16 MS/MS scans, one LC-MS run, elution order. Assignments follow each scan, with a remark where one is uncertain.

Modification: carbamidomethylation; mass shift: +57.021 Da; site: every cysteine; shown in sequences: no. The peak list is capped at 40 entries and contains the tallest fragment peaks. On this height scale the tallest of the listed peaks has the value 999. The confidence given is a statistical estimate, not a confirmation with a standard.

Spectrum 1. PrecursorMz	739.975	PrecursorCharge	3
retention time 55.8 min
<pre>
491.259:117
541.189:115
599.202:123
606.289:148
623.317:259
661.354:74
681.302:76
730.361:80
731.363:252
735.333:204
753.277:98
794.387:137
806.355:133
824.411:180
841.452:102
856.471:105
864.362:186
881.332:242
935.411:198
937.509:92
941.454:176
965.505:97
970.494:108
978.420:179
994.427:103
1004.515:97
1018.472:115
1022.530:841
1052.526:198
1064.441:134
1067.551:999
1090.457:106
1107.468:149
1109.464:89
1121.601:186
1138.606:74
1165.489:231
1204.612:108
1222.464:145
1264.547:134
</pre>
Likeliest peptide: HWDCPGAGLDENEEDASSAR with an M+2 precursor - firm, 99%
Labelled peaks:
491.259 → y5
599.202 → b4
606.289 → y6
735.333 → y7
753.277 → b6
864.362 → y8
881.332 → b8
978.420 → y9
994.427 → b9
1107.468 → y10
1109.464 → b10
1222.464 → y11

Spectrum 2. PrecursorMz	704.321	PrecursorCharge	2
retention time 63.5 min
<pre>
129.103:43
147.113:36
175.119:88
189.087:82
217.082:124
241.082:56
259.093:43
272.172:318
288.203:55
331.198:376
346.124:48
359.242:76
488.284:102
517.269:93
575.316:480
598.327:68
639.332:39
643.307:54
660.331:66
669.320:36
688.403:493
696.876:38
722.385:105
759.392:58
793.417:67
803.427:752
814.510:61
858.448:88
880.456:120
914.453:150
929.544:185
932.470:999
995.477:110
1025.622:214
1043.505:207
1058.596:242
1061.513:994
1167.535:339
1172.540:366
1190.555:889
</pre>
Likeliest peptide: SEEEEDLSEAIR with an M+1 precursor - firm, 99%
Labelled peaks:
175.119 → y1
189.087 → a2
217.082 → b2
241.082 → internal EE-H2O
259.093 → internal EE
288.203 → y2
346.124 → b3
359.242 → y3
488.284 → y4
575.316 → y5
688.403 → y6
803.427 → y7
914.453 → y8-H2O
932.470 → y8
1043.505 → y9-H2O
1061.513 → y9
1172.540 → y10-H2O
1190.555 → y10

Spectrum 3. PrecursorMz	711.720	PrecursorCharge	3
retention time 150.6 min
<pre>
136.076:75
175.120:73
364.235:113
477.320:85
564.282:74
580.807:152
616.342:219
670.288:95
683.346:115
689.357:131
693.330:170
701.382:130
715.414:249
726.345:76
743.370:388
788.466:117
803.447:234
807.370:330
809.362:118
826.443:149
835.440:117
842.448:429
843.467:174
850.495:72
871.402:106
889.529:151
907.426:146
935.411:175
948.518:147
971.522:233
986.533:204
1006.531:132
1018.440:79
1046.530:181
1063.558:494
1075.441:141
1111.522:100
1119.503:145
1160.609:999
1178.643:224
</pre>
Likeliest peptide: LLHLPNDPAPGYQVEQLAR with an M+2 precursor - firm, 99%
Labelled peaks:
136.076 → Imm-Y
175.120 → y1
364.235 → b3
477.320 → b4
580.807 → y10++
616.342 → y5
715.414 → y6
803.447 → b7
826.443 → y7-NH3
843.467 → y7
971.522 → b9
1006.531 → y8
1046.530 → y9-NH3
1063.558 → y9
1160.609 → y10

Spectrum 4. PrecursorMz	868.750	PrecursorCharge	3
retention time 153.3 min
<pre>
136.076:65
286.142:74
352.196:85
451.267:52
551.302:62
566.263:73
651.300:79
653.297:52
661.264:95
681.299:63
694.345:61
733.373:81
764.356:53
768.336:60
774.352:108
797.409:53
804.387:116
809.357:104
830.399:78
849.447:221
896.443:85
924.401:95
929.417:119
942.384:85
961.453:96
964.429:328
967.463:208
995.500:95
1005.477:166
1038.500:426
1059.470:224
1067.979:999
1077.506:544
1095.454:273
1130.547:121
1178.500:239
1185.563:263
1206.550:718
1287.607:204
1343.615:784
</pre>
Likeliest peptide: QQIVPYEGMTLHELCSEEGVQR with an M+1 precursor - good, 90%
Labelled peaks:
136.076 → Imm-Y
286.142 → y5-NH3++
352.196 → b3-H2O
451.267 → b4-H2O
804.387 → y7
929.417 → y16-NH3++
964.429 → y8
1059.470 → y9-H2O
1067.979 → y18++
1077.506 → y9
1130.547 → b10-NH3
1206.550 → y10
1343.615 → y11

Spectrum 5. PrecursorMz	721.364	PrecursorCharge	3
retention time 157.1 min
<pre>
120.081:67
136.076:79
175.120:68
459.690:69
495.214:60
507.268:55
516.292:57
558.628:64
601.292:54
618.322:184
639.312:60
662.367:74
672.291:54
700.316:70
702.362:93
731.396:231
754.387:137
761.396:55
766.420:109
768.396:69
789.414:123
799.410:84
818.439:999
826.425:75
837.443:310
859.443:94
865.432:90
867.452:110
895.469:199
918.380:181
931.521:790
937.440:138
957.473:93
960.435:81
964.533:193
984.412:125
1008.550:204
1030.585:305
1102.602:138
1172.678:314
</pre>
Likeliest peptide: AATESGDSQAAAAVLSIQESVR with an M+1 precursor - good, 90%
Labelled peaks:
175.120 → y1
601.292 → y5-NH3
618.322 → y5
818.439 → y7
918.380 → b10
931.521 → y8
1030.585 → y9
1172.678 → y11

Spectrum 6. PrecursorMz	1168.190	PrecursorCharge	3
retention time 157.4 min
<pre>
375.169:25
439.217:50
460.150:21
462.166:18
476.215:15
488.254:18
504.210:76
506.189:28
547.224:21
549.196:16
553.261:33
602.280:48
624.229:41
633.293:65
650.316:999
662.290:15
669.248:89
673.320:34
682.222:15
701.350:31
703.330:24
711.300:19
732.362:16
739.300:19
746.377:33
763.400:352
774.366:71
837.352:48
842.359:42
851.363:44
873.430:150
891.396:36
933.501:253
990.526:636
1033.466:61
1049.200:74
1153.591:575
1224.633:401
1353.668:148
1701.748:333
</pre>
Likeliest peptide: FDENYCVTADKTDAAVSCTEAYGGILPNYEK with an M+1 precursor - good, 90%
Labelled peaks:
375.169 → internal PNY
439.217 → y3
462.166 → internal CTEA
488.254 → internal LPNY
504.210 → internal PNYE
506.189 → b4
553.261 → y4
633.293 → y5-NH3
650.316 → y5
669.248 → b5
746.377 → y6-NH3
763.400 → y6
842.359 → b15-H2O++
851.363 → b15++
933.501 → y8
990.526 → y9
1153.591 → y10
1224.633 → y11
1353.668 → y12

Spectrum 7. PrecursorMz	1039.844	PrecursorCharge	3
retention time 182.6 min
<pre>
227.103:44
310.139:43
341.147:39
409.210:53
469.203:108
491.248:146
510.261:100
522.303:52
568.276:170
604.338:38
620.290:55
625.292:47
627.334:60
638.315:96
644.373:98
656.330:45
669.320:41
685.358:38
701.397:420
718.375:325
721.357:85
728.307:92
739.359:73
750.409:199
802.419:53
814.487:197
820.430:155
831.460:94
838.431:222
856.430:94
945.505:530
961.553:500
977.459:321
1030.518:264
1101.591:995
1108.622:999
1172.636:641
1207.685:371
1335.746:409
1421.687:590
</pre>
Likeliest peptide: GTAPETVTVPENQVCSSWAGVNINLTQDK with an M+2 precursor - good, 85%
Labelled peaks:
341.147 → internal PEN
469.203 → internal PENQ
491.248 → y4
568.276 → internal PENQV
604.338 → y5
627.334 → internal PETVTV
638.315 → b7-H2O
656.330 → b7
718.375 → y6
728.307 → internal PENQVC
739.359 → b8-H2O
831.460 → y7
838.431 → b9-H2O
856.430 → b9
945.505 → y8
1101.591 → y10
1172.636 → y11

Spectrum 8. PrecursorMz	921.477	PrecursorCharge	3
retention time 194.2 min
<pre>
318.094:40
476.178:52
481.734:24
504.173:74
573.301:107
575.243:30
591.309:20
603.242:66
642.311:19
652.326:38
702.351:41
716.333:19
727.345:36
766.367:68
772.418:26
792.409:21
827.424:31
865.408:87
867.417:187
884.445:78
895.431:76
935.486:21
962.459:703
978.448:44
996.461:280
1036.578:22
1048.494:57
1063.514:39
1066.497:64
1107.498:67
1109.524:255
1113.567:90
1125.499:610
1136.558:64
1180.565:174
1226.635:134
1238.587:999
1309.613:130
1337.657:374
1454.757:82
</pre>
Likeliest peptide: FLGKPLGPPETTTLEAFPYEPEATR with an M+1 precursor - good, 90%
Labelled peaks:
481.734 → y8++
573.301 → y5
702.351 → y6
865.408 → y7
962.459 → y8
1036.578 → b10
1109.524 → y9
1180.565 → y10
1309.613 → y11

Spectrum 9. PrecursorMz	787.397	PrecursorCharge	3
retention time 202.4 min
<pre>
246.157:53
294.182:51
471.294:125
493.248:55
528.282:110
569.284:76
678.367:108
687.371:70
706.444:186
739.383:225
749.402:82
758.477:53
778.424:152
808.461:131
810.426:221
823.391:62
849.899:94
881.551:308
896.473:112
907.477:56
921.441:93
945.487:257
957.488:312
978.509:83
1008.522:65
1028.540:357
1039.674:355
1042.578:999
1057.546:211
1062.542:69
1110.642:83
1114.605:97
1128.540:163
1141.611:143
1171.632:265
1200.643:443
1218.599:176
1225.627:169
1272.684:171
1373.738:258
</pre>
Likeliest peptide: KVVM(ox)LDENLCLAFAGLHADAR with an M+1 precursor - fair, 80% / KVVM(ox)LDEN(deam)LCLAFAGLHADAR - speculative, 10%
A deamidated peptide is hard to tell from a heavier isotope of the unmodified one.
Labelled peaks (first sequence):
246.157 → y2
294.182 → b5++
569.284 → y5
739.383 → y7
810.426 → y8
945.487 → b8
957.488 → y9
1028.540 → y10
1141.611 → y11
1218.599 → b10

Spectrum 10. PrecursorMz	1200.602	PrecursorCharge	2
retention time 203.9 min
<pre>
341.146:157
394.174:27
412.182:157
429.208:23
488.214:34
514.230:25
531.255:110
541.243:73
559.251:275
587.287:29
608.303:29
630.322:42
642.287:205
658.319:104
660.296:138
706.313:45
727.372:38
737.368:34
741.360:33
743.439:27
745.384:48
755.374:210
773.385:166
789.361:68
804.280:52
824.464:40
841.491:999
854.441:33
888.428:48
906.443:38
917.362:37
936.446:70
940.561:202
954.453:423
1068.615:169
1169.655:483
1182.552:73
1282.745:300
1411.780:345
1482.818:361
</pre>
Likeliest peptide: AACEQEDLAELTQVPSGGAALLR with an M+1 precursor - good, 90%
Labelled peaks:
804.280 → b7
824.464 → y9-NH3
841.491 → y9
917.362 → b8
940.561 → y10
1068.615 → y11
1169.655 → y12
1282.745 → y13
1411.780 → y14
1482.818 → y15

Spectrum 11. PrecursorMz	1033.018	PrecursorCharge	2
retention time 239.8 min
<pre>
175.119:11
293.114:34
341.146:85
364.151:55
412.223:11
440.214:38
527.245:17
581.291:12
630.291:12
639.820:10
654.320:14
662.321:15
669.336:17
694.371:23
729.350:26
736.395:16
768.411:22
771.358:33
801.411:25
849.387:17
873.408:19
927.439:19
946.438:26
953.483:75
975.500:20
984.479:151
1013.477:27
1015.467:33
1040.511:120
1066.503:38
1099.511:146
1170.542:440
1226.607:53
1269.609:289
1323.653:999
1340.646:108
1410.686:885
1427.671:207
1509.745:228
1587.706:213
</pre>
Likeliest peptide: LTPDQVSPWSSTALQFMR with an M+1 precursor - firm, 98%
Labelled peaks:
175.119 → y1
341.146 → internal PDQ
412.223 → internal QVSP
440.214 → internal PDQV
527.245 → internal PDQVS
581.291 → y4
630.291 → internal PWSSTA
662.321 → y11++
694.371 → y5
953.483 → y8
1040.511 → y9
1226.607 → y10
1323.653 → y11
1410.686 → y12
1509.745 → y13

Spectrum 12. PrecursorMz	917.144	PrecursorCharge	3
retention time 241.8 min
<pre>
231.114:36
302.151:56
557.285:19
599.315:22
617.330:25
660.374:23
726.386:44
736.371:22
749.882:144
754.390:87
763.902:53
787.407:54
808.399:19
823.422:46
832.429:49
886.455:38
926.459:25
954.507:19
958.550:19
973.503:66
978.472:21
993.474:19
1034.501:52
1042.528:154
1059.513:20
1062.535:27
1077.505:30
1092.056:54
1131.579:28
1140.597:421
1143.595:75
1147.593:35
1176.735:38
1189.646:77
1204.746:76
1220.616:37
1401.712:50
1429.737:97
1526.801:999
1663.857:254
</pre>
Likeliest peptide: FTAFPVGYTVHPGTQGLSVWSEPLR with an M+3 precursor - good, 90%
Labelled peaks:
231.114 → b2-H2O
302.151 → b3-H2O
617.330 → internal PVGYTV
763.902 → y14++
787.407 → y6
823.422 → y15-H2O++
832.429 → y15++
973.503 → y8
1042.528 → y19++
1092.056 → y20++
1131.579 → y21-H2O++
1140.597 → y21++
1143.595 → y10
1220.616 → b11
1429.737 → y13
1526.801 → y14
1663.857 → y15

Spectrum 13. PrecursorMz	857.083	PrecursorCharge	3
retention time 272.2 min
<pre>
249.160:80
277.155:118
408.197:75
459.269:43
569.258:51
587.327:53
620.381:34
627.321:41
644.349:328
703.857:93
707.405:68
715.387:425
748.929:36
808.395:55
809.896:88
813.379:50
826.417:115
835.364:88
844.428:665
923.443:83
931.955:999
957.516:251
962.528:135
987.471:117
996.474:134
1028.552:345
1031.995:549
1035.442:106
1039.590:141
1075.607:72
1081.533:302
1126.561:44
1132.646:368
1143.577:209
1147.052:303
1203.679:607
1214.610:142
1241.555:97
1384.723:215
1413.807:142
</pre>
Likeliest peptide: LYMVAEPFPDGLADAIEAGQVNAR + a sodium ion in place of a proton (+21.982 Da) (site open) - good, 90%
Labelled peaks:
249.160 → a2
277.155 → b2
408.197 → b3
459.269 → y4
587.327 → y5
627.321 → y6-NH3
644.349 → y6
715.387 → y7
809.896 → y16++
826.417 → y8-H2O
844.428 → y8
923.443 → y18-NH3++
931.955 → y18++
957.516 → y9
987.471 → y19-H2O++
996.474 → y19++
1028.552 → y10
1031.995 → y20++
1081.533 → y21++
1126.561 → y11-NH3
1143.577 → y11
1147.052 → y22++
1214.610 → y12
1384.723 → y14

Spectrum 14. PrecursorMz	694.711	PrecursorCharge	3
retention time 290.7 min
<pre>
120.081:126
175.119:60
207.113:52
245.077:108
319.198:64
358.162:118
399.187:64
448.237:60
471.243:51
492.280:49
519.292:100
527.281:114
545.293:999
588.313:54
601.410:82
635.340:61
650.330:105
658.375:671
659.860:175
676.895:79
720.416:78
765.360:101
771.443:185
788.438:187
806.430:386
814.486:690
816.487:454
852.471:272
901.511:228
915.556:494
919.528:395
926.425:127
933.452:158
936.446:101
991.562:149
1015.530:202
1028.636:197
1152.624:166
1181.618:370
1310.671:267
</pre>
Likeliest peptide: KYNLSLSLFDEIIPEATK with an M+1 precursor - firm, 99%
Labelled peaks:
120.081 → Imm-F
245.077 → internal DE
319.198 → y3
358.162 → internal DEI
399.187 → internal PEAT
448.237 → y4
471.243 → internal DEII
519.292 → b4
527.281 → y5-H2O
545.293 → y5
588.313 → b5-H2O
658.375 → y6
788.438 → b7-H2O
806.430 → b7
901.511 → b8-H2O
919.528 → b8
1015.530 → y9
1181.618 → b10
1310.671 → b11

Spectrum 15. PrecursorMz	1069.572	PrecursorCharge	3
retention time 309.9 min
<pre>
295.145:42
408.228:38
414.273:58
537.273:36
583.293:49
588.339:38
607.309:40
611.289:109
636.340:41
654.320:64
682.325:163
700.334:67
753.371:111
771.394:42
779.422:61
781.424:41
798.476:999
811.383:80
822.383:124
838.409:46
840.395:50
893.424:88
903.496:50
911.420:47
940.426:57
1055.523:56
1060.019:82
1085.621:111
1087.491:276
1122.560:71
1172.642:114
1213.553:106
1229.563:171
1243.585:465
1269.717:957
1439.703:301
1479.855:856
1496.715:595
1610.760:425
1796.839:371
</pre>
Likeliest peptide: FFLEYVPM(ox)EGPVAASAPLPSSSIPLSSPLGK with an M+2 precursor - good, 90%
Labelled peaks:
295.145 → b2
408.228 → b3
414.273 → y4
537.273 → b4
588.339 → y6
682.325 → b5-H2O
700.334 → b5
798.476 → y8
1085.621 → y11
1172.642 → y12
1229.563 → b10
1269.717 → y13
1479.855 → y15
1496.715 → b13

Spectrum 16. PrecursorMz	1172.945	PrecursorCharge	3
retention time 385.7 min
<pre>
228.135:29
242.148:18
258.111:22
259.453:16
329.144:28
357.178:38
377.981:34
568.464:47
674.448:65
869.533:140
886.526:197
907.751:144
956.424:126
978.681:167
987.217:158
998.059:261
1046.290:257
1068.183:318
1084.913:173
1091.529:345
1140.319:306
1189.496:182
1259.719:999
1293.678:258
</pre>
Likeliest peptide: VQEAACSAFATIEEEASLHLVPYLPDILSTLK with an M+1 precursor - tentative, 60%
Labelled peaks:
228.135 → b2
329.144 → internal QEA
357.178 → b3
674.448 → y6
886.526 → y8
1259.719 → y11

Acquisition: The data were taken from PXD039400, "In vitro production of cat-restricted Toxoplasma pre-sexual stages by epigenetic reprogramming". Species listed for the study: Homo sapiens and Toxoplasma gondii RH. Sample conditions: strain: RH AP2XII-1 mAID / AP2XI-2 mAID; material: infected human foreskin fibroblast cells; genotype: AP2XII-1 and AP2XI-2 conditional double knockdown (auxin-inducible degron); treatment: indole-3-acetic acid (AP2 depletion); time: 48 h; medium: DMEM with 10% fetal bovine serum. Proteins were digested with trypsin. Analysis was carried out on Q Exactive HF.